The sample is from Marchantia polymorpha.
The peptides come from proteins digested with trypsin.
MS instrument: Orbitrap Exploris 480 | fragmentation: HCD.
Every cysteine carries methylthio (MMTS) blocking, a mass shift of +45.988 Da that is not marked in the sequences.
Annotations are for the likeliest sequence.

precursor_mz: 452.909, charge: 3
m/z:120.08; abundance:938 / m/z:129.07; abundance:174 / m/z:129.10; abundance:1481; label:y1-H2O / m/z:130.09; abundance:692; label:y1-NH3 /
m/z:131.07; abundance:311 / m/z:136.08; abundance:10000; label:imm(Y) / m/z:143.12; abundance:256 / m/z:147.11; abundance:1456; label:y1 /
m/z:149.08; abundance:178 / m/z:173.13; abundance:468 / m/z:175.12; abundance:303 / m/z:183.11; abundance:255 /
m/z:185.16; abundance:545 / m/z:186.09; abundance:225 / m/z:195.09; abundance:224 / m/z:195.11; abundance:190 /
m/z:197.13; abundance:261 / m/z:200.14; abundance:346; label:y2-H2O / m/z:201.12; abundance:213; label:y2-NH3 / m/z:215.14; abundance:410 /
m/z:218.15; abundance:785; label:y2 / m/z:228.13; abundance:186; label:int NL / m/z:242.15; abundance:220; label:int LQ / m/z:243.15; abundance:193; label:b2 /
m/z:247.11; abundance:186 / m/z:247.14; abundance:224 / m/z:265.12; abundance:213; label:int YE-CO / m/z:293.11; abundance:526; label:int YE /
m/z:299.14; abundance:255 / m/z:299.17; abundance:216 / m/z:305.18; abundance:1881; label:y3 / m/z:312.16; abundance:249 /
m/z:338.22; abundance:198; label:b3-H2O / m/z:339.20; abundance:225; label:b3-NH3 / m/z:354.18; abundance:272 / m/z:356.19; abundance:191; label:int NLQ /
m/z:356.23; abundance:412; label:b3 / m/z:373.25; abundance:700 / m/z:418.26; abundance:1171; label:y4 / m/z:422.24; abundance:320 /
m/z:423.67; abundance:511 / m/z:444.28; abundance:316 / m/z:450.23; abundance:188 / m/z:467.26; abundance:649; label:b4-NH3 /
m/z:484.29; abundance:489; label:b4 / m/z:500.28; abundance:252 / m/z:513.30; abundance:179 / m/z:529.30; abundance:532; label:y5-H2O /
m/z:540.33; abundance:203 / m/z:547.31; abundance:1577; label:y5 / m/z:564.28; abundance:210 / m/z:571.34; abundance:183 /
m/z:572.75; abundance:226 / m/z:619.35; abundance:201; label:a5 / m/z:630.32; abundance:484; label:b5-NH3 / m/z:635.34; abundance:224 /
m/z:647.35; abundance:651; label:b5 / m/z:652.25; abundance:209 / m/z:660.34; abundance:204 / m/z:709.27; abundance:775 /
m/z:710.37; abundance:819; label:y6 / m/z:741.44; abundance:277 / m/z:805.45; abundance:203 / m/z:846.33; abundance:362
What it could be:
1. KNLQYYEISAK: 99%
Modified residues: none
Chemical formula: C62H97N15O19
Calculated mass: 1355.7085 Da
Bond coverage: 9 of 10
Protein: GTP-binding nuclear protein (MARPO_0055s0058, A0A2R6WVA3)
Protein's organism: Marchantia polymorpha
Neutral mass: 1355.705 Da